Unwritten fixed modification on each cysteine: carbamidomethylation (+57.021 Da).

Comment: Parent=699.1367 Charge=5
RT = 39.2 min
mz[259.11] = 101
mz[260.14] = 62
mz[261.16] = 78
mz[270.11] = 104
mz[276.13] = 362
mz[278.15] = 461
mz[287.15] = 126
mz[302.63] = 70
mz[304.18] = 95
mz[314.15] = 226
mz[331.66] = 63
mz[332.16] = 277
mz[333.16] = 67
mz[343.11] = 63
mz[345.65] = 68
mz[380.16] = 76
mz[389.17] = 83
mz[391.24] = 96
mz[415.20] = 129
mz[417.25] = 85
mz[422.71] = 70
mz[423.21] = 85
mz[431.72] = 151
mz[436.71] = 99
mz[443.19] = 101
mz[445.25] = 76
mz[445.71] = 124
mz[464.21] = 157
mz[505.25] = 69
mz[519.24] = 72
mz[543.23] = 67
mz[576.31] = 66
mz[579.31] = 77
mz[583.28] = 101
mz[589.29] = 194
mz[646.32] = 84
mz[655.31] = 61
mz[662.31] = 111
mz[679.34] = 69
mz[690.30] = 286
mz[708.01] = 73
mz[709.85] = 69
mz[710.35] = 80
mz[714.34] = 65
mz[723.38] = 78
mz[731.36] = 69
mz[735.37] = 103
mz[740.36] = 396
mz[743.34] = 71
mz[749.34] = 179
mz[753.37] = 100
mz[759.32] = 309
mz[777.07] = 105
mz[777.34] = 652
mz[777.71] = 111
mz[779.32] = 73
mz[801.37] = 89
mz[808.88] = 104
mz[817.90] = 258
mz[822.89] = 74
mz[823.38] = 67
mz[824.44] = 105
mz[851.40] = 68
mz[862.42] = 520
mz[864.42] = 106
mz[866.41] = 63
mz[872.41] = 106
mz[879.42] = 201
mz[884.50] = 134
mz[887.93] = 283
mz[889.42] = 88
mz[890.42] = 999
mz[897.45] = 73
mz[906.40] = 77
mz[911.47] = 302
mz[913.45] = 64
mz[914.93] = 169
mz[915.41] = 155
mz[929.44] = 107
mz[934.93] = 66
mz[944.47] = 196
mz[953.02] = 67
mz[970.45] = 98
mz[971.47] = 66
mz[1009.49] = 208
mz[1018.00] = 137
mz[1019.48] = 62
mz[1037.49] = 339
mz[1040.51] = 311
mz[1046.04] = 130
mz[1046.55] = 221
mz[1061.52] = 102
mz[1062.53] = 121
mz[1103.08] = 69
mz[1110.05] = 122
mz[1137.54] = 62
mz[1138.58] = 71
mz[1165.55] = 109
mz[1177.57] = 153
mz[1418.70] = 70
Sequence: FRCPEALYQPSFLGM[+15.9949]EAVGIHETTFN[+0.9840]SIMK isolated at M+1
Probability correct: 60%
Next best: another sequence or form, 40%
Observed mass: 3490.647 Da (M+1 peak)
Ions assigned: 260.14: y2-H2O, 278.15: y2, 287.15: b2-NH3, 304.18: b2, 345.65: b5²⁺, 391.24: y3, 464.21: b3, 519.24: b8²⁺, 583.28: b9²⁺, 662.31: a5, 690.30: b5, 740.36: y6, 1009.49: a8, 1019.48: b8-H2O, 1037.49: b8, 1165.55: b9

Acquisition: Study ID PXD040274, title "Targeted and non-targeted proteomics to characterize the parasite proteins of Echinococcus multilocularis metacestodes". Source organism: Echinococcus multilocularis. Proteins were cut into peptides with trypsin. Fragmentation mode: HCD.